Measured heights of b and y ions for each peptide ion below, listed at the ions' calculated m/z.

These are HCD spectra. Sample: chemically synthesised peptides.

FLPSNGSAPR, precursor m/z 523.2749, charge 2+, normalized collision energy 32
175.12 36 (y1);
261.16 90 (b2);
272.17 35 (y2);
301.16 5 (y6²⁺);
343.21 27 (y3);
393.20 999 (y8²⁺);
430.24 33 (y4);
449.74 24 (y9²⁺);
487.26 132 (y5);
601.31 282 (y6);
688.34 381 (y7);
785.39 966 (y8)

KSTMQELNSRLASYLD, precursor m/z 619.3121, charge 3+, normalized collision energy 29
134.04 348 (y1);
216.13 12 (b2);
247.13 223 (y2);
353.17 10 (b6²⁺);
409.71 9 (b7²⁺);
410.19 11 (y3);
448.22 10 (b4);
576.28 11 (b5);
588.30 43 (b10²⁺);
644.84 38 (b11²⁺);
680.36 154 (b12²⁺);
681.35 20 (y6);
705.32 37 (b6);
723.87 507 (b13²⁺);
805.40 999 (b14²⁺);
818.41 25 (b7);
861.95 235 (b15²⁺);
864.42 28 (y15²⁺);
1038.52 15 (y9)

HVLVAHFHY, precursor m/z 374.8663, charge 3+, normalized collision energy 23
182.08 852 (y1);
237.13 533 (b2);
302.14 526 (y4²⁺);
319.14 304 (y2);
329.20 400 (b6²⁺);
337.66 274 (y5²⁺);
350.22 490 (b3);
387.19 121 (y6²⁺);
402.73 200 (b7²⁺);
443.73 440 (y7²⁺);
449.29 653 (b4);
466.21 513 (y3);
471.26 999 (b8²⁺);
493.27 381 (y8²⁺);
520.32 501 (b5);
603.27 449 (y4);
657.38 118 (b6);
674.30 399 (y5);
773.37 220 (y6);
804.45 483 (b7);
886.46 49 (y7)

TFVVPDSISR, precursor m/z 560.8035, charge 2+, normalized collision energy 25
175.12 27 (y1);
249.12 492 (b2);
337.68 103 (y6²⁺);
348.19 599 (b3);
387.21 38 (y7²⁺);
436.75 7 (y8²⁺);
447.26 133 (b4);
462.27 64 (y4);
577.29 22 (y5);
674.35 999 (y6);
773.42 300 (y7);
872.48 370 (y8)

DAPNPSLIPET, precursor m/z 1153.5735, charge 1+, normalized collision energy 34
187.07 23 (b2);
249.11 28 (y2);
284.12 126 (b3);
346.16 999 (y3);
398.17 474 (b4);
459.24 312 (y4);
495.22 144 (b5);
582.25 188 (b6);
695.34 819 (b7);
756.41 82 (y7);
808.42 573 (b8);
905.47 6 (b9);
967.51 14 (y9)